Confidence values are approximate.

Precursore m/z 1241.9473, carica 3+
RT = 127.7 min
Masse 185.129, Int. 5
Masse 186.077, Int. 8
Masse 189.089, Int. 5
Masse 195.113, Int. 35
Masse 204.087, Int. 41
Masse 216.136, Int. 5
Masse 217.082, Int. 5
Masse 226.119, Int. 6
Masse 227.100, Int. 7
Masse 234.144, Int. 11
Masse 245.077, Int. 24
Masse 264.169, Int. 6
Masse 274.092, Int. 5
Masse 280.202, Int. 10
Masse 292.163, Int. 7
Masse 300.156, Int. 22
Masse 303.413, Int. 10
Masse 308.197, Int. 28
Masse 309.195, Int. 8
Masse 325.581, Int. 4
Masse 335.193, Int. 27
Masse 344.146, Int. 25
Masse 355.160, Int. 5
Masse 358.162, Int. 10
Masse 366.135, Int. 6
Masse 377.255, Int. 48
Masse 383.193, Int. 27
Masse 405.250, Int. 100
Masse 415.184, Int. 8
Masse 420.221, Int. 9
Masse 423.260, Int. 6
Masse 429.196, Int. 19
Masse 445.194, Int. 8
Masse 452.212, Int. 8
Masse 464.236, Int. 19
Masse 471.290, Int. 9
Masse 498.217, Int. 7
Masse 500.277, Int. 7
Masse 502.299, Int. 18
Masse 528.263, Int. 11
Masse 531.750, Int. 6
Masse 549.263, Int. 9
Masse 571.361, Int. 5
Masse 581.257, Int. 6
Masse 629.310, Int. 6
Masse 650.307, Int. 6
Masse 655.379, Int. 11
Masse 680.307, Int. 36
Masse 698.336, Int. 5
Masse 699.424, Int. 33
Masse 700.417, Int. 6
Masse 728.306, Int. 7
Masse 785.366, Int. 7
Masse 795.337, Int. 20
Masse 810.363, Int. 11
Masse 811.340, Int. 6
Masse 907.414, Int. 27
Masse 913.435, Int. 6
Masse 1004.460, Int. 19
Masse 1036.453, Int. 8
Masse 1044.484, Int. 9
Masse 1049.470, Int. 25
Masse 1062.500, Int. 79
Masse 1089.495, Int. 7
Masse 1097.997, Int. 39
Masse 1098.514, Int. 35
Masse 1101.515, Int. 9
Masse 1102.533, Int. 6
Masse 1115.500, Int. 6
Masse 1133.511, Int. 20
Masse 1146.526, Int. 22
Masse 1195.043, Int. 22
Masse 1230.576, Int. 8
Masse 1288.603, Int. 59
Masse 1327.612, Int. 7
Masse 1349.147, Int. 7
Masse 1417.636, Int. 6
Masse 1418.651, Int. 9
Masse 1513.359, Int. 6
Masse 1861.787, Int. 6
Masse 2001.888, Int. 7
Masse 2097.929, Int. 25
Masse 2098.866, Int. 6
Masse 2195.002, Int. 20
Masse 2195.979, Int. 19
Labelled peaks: 185.13: b2; 216.14: y2-H2O; 234.14: y2; 292.16: internal-PPP; 300.16: b3; 308.20: internal-PPL; 335.19: y3; 344.15: internal-DEV; 355.16: internal-PQE; 358.16: internal-LDE; 383.19: internal-PGLD; 405.25: internal-PPPL; 420.22: internal-QPPP; 429.20: b4; 445.19: internal-DEVT; 452.21: internal-PPQE; 464.24: y4; 502.30: internal-PPPLP; 528.26: b5; 531.75: y10++; 549.26: internal-PPPQE; 629.31: b6; 680.31: y6; 698.34: b7-H2O; 785.37: b8-H2O; 795.34: y7; 913.44: b9-H2O; 1044.48: y10-H2O; 1049.47: y19++; 1062.50: y10; 1089.50: y20-NH3++; 1098.00: y20++; 1146.53: y21++; 1195.04: y22++; 1288.60: y12; 1417.64: y13; 1418.65: y13 isotope; 2097.93: y19; 2195.00: y20
Assignment: ALDEVTSSQPPPLPPPPPQETQEPEPGLDSEETSK - 99%
Chemical formula: C161H251N39O62 | Monoisotopic mass: 3722.7687 Da | Error: +13.8 ppm | Intensity explained: 59% | From protein: ADF-H domain-containing protein (DBN1, A0ABI7Y810) | Location: 400-434 | Species: Felis catus

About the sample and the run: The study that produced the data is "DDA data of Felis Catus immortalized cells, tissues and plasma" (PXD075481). The sample was obtained from Felis catus. Experimental condition: material: brain tissue; health: healthy. The protease here was trypsin. The instrument in this experiment was Q Exactive HF; ions were fragmented by HCD.